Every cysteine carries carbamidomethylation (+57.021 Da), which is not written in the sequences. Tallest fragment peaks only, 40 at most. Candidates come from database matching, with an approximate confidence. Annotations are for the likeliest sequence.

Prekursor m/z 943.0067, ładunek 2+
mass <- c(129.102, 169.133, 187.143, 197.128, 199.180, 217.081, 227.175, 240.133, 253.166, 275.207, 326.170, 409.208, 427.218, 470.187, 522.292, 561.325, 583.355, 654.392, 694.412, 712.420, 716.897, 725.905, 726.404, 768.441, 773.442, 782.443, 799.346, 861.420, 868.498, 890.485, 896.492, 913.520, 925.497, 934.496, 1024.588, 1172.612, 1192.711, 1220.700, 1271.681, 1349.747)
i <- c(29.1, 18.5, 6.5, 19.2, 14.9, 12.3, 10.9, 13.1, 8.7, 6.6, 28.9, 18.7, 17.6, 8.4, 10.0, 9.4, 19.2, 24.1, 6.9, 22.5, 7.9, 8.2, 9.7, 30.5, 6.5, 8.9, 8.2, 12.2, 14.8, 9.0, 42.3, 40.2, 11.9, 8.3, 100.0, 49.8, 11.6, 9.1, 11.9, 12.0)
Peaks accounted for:
861.420: y8
583.355: b5
654.392: b6 +A
768.441: b7 +N
896.492: b8 +Q
1024.588: b9 +K
561.325: b10²⁺ +P
1220.700: b11 +V
1349.747: b12 +E
725.905: b13²⁺ +T
782.443: b14²⁺ +I
890.485: b16²⁺ +SE
217.081: y2-H2O
253.166: b2-NH3
716.897: b13-H2O²⁺
773.442: b14-H2O²⁺
868.498: a8
1192.711: a11
934.496: p-NH3²⁺
169.133: int(PV-CO)
197.128: int(PV)
326.170: int(PVE)
427.218: int(PVET)
726.404: b13²⁺+i
Candidates, best first:
1. LREALANQKPVETISES	very strong
Modified residues: none
Theoretical neutral mass: 1883.9953 Da
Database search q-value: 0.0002
Order not shown by the fragments: L1-L5, S15-E16

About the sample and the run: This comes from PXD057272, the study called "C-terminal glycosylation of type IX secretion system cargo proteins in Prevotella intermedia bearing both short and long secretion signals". The sample originates from Prevotella intermedia ATCC 25611 = DSM 20706. Experimental condition: strain: ATCC 25611; medium: brain-heart infusion and tryptic soy broth with hemin, vitamin K and cysteine; time: 24 h growth. The digest was prepared with trypsin. The experiment used Orbitrap Fusion Lumos as its mass spectrometer.